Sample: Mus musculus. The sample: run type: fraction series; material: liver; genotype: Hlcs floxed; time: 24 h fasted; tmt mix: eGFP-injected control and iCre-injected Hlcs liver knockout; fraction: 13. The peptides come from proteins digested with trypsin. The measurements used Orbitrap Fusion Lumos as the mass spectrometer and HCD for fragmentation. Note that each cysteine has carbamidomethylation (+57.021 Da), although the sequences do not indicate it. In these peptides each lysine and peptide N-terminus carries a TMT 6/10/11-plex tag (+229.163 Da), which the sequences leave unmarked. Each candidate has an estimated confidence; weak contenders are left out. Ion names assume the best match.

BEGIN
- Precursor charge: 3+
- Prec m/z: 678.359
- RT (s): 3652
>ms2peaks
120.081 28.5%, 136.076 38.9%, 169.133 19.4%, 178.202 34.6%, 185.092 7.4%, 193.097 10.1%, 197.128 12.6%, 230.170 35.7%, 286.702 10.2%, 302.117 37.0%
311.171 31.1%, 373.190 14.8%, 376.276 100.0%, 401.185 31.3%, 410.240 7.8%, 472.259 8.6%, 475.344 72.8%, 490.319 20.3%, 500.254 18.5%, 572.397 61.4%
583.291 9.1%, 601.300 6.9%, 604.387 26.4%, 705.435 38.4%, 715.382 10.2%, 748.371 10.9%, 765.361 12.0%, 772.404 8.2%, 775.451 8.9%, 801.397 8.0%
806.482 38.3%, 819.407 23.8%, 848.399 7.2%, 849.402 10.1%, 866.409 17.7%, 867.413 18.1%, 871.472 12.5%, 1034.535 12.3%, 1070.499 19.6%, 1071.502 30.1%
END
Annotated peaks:
120.081,imm(F)
136.076,imm(Y)
230.170,cleaved tag
286.702,y3++
376.276,y1+
475.344,y2+
572.397,y3+
765.361,b4+
848.399,b5-H2O+
866.409,b5+
867.413,b5+ iso1
1070.499,b7+
Best hit: YNEETFGYEVPVK (secure, 99%)
Mods: only the fixed ones
Formula: C89[13C]8H143N17[15N]2O28
Calculated monoisotopic mass: 2032.0559 Da
Matched intensity: 45%
Bond coverage: 6 of 12
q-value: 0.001
From protein: Malectin (Mlec, Q6ZQI3)
Species: Mus musculus
Neutral mass: 2032.055 Da
Residues the ladder does not order: Y1-E4, F6-G7, Y8-V10